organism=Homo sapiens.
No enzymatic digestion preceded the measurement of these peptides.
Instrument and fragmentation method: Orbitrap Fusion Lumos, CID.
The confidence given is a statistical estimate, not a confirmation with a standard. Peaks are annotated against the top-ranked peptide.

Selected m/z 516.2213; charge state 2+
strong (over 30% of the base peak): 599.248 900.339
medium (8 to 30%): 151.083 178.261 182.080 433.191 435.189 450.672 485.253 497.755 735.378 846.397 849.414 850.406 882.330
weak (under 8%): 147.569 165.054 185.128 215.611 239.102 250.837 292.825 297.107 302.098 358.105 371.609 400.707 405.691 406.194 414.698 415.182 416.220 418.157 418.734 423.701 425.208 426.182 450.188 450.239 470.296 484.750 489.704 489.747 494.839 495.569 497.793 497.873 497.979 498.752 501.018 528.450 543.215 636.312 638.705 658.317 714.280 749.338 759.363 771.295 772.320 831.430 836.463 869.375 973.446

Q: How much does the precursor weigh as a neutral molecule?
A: It is 1030.428 Da, since (m/z − 1.00728) × 2 gives that value.

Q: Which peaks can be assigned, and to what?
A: 302.098 (internal-DGE); 415.182 (y4-H2O+); 433.191 (y4+); 599.248 (b5+); 714.280 (b6+); 771.295 (b7+); 882.330 (b8-H2O+); 900.339 (b8+)

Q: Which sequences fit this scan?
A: M[Oxidation]PEPQDGEL
Certainty: 99%

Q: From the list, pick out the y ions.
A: y4.